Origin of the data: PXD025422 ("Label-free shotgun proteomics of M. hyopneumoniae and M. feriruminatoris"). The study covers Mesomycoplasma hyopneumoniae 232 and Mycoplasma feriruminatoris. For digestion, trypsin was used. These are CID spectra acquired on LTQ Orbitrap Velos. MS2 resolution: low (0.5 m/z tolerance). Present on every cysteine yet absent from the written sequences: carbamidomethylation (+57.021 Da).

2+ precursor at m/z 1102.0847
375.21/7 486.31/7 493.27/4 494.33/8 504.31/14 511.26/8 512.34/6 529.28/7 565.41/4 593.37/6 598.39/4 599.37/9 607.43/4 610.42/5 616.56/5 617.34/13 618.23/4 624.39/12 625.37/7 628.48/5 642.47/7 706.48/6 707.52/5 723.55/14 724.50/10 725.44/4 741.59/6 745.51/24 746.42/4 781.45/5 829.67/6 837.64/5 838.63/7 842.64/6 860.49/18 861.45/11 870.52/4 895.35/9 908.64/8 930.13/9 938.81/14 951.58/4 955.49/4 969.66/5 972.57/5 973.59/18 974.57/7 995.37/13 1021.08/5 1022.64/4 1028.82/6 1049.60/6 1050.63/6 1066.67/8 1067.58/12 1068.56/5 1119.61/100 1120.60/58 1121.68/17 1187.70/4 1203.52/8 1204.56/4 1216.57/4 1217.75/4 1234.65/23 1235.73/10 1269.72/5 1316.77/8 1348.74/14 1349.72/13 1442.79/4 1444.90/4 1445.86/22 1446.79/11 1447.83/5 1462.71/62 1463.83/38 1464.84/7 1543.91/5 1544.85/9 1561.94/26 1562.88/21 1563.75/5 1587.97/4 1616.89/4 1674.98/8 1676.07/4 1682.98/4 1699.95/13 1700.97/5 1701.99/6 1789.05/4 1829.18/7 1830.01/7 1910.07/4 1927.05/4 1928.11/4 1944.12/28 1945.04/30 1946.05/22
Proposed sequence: LTLSNLVNNDPNYKIEDLK [99%]
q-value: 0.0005
Protein match: Uncharacterized protein (mhp493, Q600G2)
Protein positions: 1303-1321
Taxon: Mesomycoplasma hyopneumoniae
Measured neutral mass: 2202.155 Da
Ion assignments: y(9) = 1119.61, y(12) = 1462.71, y(9) iso1 = 1120.60, y(12) iso1 = 1463.83, b(17) iso1 = 1945.04, b(17) = 1944.12, y(13) = 1561.94, y(6) = 745.51, y(10) = 1234.65, y(13) iso1 = 1562.88, y(4) = 504.31, b(7)-H2O = 723.55, y(11) = 1348.74, y(16)^2+ = 938.81, y(5) = 617.34, y(11) iso1 = 1349.72, b(15) = 1699.95, y(17)^2+ = 995.37, b(6)-H2O = 624.39, b(10)-NH3 = 1067.58, y(10) iso1 = 1235.73, y(13)-NH3 = 1544.85, y(5)-H2O = 599.37, b(5)-H2O = 511.26, y(14) = 1674.98, y(7) = 908.64, b(10)-H2O = 1066.67, y(3) = 375.21, b(5) = 529.28, y(4)-H2O = 486.31, b(6) = 642.47, b(7) = 741.59, y(13)^2+ = 781.45, b(10)-NH3 iso1 = 1068.56, b(15) iso1 = 1700.97, b(9) = 969.66, b(8)-H2O = 837.64, y(13)-H2O = 1543.91, y(14) iso1 = 1676.07, y(8) = 1022.64, y(5) iso1 = 618.23, y(15) = 1789.05, b(15)-NH3 = 1682.98, y(6) iso1 = 746.42, b(9)-H2O = 951.58, b(17)-NH3 iso1 = 1928.11, y(10)-H2O = 1216.57, b(17)-NH3 = 1927.05